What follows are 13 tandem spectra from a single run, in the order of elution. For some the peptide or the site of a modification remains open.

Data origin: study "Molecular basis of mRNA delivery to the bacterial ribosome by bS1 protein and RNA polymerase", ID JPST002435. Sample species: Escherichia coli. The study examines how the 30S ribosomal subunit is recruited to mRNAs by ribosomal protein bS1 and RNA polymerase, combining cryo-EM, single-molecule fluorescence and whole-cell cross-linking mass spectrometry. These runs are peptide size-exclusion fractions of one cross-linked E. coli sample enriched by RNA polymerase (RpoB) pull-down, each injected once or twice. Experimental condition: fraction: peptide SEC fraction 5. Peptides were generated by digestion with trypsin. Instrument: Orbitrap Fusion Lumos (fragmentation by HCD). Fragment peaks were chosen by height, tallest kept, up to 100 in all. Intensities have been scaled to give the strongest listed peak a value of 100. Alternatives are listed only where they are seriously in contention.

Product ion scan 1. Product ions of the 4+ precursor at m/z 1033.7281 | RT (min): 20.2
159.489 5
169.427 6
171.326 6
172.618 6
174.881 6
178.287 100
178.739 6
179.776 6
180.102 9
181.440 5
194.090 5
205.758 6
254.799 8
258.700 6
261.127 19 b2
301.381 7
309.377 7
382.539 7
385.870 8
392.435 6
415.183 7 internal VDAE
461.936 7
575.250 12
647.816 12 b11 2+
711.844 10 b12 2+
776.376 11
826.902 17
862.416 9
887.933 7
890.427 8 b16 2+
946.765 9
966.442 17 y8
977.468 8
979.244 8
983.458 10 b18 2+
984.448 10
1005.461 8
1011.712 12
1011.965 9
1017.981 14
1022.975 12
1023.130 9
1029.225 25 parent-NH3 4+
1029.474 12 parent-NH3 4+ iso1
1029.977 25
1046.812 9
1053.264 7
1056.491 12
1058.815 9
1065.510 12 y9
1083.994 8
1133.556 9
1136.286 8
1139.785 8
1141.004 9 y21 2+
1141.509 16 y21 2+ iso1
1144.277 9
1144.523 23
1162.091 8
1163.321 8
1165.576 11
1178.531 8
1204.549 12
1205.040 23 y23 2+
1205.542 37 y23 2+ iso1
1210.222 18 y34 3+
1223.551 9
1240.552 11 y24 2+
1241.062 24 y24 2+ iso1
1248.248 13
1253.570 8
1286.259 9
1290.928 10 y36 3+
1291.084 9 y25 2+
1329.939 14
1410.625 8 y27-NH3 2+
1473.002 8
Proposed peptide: LM[Oxidation]EIAQQQHAQQQTAGADASANNAKDDDVVDAEFEEVK with an M+1 precursor (45%); or LM[Oxidation]EIAQQQHAQQQTAGADASANN[Deamidated]AKDDDVVDAEFEEVK (20%); or LM[Oxidation]EIAQQQHAQQQTAGADASAN[Deamidated]NAKDDDVVDAEFEEVK (20%)

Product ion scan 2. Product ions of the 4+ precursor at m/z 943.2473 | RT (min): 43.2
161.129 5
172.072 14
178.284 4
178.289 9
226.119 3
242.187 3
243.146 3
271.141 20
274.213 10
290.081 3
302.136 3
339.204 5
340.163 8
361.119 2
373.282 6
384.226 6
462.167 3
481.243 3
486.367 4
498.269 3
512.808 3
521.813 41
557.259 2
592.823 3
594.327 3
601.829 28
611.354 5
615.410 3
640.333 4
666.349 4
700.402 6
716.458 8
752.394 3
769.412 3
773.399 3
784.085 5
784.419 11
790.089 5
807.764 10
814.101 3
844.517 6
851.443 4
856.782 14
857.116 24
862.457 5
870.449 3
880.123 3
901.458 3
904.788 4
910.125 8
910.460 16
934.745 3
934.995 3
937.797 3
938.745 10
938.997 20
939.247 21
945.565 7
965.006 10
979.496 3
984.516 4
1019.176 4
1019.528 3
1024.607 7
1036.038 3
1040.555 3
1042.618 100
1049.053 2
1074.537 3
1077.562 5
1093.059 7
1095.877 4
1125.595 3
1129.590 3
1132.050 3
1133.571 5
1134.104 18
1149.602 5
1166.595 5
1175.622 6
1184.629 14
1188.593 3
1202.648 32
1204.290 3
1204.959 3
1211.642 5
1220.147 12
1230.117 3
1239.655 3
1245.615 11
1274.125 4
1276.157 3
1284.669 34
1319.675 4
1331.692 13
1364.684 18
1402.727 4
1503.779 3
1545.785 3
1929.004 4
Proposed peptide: no confident match

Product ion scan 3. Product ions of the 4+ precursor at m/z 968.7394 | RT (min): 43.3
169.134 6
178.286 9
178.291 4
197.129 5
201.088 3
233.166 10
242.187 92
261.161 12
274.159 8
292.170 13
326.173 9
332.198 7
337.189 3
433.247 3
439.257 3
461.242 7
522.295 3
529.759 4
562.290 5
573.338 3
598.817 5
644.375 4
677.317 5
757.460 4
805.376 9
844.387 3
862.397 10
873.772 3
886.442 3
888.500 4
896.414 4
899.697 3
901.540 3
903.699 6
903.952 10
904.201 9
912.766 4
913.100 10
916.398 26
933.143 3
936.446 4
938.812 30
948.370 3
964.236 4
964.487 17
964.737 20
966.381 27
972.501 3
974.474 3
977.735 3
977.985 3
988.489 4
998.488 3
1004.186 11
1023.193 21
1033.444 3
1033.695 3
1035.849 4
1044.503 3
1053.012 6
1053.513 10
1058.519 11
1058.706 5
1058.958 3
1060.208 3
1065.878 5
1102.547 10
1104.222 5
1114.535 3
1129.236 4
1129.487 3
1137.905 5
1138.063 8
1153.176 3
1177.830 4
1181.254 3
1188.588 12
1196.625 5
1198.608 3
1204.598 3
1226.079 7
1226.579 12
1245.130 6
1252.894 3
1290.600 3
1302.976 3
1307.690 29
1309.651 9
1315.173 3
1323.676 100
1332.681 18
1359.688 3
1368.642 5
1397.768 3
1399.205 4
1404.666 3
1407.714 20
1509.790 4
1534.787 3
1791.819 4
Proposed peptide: no reliable match

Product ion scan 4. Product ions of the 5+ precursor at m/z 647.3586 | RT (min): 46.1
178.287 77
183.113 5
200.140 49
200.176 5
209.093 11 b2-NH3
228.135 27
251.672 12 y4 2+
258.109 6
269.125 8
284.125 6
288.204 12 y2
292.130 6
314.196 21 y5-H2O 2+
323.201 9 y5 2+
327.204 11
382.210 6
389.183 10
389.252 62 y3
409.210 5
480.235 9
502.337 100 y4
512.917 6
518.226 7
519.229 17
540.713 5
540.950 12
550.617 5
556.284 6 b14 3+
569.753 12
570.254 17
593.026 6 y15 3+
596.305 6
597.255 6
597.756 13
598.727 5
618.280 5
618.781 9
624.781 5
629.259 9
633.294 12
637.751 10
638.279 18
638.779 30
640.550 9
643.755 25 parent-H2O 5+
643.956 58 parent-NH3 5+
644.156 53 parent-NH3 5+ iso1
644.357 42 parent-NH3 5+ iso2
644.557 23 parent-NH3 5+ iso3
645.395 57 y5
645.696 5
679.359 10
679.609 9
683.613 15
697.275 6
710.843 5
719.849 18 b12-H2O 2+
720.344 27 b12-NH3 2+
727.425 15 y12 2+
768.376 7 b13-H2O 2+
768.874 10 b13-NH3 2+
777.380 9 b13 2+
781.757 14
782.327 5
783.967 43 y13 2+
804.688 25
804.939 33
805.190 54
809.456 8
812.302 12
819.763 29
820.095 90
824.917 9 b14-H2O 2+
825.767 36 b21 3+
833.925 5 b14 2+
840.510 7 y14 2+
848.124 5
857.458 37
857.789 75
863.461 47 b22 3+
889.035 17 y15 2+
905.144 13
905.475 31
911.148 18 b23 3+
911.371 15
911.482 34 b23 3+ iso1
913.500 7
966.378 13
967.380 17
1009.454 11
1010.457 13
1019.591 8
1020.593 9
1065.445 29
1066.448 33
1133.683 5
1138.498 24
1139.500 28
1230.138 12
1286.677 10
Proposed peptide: QPEVKEEKPEFDPILLRPVDDLE[Methyl]LTVR[Methyl] (40%)

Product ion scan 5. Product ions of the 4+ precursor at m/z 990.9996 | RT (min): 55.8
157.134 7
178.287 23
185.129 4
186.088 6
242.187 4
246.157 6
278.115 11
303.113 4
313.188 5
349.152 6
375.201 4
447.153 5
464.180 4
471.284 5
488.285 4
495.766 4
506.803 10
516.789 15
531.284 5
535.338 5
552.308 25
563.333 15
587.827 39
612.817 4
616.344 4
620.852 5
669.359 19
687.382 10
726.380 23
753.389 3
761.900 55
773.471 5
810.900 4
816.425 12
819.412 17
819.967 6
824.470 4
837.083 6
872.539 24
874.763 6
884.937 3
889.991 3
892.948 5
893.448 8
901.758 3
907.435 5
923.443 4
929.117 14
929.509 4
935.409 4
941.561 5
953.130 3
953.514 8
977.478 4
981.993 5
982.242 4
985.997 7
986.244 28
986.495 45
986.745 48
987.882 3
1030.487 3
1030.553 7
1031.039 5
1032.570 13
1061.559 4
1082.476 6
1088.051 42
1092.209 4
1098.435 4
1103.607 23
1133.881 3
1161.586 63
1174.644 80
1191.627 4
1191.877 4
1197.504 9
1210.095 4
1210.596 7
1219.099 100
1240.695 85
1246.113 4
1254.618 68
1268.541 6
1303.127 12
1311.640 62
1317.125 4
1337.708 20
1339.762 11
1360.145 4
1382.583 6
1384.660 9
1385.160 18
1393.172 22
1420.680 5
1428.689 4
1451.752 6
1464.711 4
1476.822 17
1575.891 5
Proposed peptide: no reliable match

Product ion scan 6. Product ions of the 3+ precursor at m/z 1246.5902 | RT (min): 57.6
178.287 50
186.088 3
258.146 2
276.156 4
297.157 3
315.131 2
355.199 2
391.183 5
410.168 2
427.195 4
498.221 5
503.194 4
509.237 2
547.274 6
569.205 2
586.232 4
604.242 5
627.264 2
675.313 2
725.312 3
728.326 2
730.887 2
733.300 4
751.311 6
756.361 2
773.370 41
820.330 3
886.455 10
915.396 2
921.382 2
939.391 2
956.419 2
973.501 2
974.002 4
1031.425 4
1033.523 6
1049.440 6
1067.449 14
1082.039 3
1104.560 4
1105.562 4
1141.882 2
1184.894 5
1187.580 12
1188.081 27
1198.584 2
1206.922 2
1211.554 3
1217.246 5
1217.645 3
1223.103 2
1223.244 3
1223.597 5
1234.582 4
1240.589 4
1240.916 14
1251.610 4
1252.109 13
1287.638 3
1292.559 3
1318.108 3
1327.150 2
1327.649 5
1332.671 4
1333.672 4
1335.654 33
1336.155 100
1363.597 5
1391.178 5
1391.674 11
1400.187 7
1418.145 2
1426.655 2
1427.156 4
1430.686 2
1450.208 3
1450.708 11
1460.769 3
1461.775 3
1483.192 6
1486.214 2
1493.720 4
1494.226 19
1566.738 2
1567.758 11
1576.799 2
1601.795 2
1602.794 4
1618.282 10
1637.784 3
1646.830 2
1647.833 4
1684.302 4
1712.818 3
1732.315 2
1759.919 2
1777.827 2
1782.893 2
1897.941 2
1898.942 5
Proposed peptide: no confident match

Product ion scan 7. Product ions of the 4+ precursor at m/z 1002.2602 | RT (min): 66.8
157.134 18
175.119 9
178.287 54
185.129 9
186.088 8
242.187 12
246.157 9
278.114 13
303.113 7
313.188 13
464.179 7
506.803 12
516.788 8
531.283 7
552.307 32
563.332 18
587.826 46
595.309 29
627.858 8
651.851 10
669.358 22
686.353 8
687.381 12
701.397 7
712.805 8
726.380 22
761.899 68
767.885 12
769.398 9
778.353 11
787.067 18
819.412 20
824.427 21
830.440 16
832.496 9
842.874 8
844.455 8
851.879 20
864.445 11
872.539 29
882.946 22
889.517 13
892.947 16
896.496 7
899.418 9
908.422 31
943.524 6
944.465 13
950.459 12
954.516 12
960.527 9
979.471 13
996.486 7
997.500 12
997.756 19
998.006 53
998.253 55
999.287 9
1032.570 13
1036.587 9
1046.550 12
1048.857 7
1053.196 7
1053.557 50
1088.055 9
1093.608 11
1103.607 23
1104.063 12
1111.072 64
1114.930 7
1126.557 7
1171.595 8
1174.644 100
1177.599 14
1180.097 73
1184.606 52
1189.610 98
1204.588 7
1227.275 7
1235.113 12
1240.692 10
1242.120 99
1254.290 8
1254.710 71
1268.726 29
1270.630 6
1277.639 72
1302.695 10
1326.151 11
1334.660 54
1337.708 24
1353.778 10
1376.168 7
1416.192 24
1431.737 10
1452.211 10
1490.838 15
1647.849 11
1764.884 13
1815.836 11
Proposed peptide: none found

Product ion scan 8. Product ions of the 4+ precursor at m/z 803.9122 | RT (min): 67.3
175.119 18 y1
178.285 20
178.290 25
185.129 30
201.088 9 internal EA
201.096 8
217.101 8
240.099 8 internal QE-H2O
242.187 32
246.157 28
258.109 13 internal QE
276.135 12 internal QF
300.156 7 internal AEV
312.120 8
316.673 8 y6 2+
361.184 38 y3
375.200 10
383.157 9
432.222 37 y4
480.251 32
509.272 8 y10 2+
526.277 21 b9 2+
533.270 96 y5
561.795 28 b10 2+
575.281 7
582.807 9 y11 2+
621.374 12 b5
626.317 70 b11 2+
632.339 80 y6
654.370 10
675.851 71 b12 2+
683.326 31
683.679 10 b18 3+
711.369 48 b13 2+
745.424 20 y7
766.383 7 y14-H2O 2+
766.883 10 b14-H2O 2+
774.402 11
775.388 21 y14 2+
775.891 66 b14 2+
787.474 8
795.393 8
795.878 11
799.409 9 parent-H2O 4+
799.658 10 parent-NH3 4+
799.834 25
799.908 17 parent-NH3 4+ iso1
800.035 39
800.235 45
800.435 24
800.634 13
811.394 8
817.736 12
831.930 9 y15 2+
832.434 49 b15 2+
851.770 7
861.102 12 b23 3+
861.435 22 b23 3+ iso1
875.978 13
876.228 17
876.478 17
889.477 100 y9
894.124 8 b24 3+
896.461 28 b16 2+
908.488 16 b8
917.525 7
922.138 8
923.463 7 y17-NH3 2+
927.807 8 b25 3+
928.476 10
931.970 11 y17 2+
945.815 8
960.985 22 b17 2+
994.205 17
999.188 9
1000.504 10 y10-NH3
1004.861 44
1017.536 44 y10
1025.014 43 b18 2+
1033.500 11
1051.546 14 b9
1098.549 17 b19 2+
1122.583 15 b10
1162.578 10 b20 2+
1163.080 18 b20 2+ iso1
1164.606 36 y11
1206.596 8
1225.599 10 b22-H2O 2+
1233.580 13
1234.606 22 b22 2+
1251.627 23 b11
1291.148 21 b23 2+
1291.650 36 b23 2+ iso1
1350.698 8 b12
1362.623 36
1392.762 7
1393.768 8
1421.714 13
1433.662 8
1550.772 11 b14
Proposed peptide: KHEIISEAE[Methyl]AEVAEIQEQFQSGLVTAGER (80%); or KHEIISE[Methyl]AEAEVAEIQEQFQSGLVTAGER (10%)
The peaks do not settle the modification site.

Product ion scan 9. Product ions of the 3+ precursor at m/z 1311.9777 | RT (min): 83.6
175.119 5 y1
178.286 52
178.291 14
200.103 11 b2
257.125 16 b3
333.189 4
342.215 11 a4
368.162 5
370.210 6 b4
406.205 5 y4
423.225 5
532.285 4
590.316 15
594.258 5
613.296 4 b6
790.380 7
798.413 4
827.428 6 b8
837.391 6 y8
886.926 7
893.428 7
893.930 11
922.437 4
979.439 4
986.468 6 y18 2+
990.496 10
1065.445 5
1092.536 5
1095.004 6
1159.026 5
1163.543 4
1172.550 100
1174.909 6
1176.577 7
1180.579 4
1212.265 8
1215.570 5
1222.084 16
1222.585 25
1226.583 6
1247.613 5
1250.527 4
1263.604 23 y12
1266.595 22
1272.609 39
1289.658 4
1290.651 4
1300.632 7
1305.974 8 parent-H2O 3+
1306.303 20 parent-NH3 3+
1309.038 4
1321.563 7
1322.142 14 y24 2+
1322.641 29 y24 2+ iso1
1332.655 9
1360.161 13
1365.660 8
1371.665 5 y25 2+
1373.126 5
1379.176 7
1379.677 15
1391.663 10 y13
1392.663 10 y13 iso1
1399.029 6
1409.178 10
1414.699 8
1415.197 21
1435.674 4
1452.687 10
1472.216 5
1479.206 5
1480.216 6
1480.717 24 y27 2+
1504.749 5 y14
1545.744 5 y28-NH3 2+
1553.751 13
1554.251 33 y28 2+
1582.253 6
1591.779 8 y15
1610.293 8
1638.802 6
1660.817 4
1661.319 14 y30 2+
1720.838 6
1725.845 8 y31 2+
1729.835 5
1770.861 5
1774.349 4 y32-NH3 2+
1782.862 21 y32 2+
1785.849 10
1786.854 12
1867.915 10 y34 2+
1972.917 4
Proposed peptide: AQGINETLFM[Oxidation]AVITLESQENHSIQPSELSC[Carbamidomethyl]ALGSSR (60%); or AQGINETLFMAVITLESQENH[Oxidation]SIQPSELSC[Carbamidomethyl]ALGSSR (10%)
The peaks do not settle the modification site.

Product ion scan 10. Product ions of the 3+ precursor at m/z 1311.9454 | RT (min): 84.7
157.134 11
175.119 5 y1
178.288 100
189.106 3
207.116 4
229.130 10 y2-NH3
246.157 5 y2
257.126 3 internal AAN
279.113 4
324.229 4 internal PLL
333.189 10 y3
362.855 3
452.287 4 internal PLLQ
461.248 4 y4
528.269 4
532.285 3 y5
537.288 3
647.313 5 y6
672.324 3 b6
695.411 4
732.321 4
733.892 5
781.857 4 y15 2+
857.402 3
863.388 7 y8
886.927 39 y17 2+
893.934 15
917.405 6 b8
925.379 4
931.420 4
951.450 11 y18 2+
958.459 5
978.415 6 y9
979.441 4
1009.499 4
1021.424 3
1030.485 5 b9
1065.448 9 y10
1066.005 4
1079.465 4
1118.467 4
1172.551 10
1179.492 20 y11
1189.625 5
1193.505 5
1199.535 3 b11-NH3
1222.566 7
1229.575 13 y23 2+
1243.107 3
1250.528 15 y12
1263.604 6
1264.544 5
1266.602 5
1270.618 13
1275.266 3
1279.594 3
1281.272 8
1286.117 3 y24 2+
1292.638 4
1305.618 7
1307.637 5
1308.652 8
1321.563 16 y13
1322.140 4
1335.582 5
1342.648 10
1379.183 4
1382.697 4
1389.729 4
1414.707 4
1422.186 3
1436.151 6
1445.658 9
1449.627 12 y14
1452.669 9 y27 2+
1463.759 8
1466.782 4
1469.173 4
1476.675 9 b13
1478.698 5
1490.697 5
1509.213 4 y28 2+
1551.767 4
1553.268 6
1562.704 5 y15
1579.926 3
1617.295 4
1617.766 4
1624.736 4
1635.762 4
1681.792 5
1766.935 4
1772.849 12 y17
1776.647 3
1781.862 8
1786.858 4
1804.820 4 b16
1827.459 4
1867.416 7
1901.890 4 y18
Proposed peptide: LSNDELNMLGEM[Oxidation]IGE[Methyl]QDIEPLLQAANSDSEDAQSAR (65%); or LSNDELNMLGEM[Oxidation]IGEQD[Methyl]IEPLLQAANSDSEDAQSAR (10%); or LSNDELNMLGE[Methyl]M[Oxidation]IGEQDIEPLLQAANSDSEDAQSAR (5%)
The peaks do not settle the modification site.

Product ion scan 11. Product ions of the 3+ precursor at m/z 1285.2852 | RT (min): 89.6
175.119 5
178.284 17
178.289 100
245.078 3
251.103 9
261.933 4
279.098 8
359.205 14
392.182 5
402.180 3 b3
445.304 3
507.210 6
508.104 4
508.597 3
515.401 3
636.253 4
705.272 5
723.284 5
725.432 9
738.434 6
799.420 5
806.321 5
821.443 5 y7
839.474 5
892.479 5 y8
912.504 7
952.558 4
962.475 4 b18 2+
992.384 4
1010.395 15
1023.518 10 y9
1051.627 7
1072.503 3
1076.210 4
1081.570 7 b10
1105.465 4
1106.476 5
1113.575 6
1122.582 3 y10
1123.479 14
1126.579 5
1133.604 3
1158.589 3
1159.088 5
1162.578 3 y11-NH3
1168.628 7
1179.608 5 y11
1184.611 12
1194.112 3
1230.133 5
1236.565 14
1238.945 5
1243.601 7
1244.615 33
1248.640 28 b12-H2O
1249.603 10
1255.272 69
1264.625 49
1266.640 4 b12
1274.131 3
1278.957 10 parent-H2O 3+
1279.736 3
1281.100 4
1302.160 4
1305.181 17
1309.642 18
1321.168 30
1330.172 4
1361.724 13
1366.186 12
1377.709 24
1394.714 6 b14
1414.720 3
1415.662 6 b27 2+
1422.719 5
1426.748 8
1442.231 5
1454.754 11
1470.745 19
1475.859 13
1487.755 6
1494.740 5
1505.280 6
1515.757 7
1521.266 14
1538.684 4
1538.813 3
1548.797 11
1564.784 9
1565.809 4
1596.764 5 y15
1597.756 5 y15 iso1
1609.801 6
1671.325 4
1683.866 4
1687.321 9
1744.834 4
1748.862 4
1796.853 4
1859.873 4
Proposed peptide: THYPAIDGLINAGAQC[Carbamidomethyl]IQADFSTNDGVMAFADEVLK with an M+1 precursor (90%)

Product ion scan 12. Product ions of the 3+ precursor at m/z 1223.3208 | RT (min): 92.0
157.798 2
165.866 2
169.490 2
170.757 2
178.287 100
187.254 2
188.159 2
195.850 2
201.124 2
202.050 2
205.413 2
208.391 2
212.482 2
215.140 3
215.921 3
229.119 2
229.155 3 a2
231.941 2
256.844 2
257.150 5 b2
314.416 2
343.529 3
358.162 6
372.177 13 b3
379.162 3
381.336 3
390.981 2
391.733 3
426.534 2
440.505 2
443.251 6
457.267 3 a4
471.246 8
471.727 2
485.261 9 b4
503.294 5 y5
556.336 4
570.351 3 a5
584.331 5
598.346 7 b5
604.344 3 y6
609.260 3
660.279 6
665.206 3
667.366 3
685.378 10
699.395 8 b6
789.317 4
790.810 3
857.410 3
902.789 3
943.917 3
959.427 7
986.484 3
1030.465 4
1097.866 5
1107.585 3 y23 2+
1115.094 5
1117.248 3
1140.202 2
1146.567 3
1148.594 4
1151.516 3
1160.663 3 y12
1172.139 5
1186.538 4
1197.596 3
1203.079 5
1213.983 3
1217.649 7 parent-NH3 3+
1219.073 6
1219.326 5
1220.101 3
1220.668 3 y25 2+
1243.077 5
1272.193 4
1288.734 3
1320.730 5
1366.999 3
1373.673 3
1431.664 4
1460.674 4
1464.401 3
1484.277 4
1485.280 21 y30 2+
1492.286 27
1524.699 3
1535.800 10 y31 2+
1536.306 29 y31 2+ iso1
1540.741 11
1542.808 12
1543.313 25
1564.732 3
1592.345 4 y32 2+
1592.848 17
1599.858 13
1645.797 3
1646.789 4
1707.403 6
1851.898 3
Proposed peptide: LE[Methyl]DIITPMDVSIIGC[Carbamidomethyl]VVNGPGEALVSTLGVTGGNKK (35%)

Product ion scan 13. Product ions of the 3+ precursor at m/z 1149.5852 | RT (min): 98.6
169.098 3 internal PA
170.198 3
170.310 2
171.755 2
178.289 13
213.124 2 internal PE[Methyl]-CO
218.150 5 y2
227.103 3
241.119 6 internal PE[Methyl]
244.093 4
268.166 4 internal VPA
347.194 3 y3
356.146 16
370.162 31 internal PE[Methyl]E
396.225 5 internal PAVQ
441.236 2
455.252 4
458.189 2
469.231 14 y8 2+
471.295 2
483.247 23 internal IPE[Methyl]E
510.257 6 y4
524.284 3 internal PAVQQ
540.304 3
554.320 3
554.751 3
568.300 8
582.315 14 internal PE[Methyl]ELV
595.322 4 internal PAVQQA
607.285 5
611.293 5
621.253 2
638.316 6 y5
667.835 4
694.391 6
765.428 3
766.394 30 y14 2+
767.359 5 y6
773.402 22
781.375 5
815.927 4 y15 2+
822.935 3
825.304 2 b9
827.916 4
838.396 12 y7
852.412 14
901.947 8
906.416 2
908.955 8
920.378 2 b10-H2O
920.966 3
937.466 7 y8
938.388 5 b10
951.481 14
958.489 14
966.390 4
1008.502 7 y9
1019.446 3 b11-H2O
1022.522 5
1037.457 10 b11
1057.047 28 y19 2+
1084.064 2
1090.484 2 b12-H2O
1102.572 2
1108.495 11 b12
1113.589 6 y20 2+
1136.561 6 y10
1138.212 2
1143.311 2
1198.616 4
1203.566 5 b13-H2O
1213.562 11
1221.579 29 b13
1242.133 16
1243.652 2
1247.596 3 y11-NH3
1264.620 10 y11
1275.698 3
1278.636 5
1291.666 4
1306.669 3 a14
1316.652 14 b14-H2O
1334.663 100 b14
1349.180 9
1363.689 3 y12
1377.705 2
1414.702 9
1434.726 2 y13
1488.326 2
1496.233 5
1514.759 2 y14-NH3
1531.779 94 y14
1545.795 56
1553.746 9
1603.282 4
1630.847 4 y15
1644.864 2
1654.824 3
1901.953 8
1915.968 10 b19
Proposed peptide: MTGGGFGGC[Carbamidomethyl]IVALIPE[Methyl]ELVPAVQQAVAEQYEAK (45%); or MTGGGFGGC[Carbamidomethyl]IVALIPEE[Methyl]LVPAVQQAVAEQYEAK (45%)
The peaks do not settle the modification site.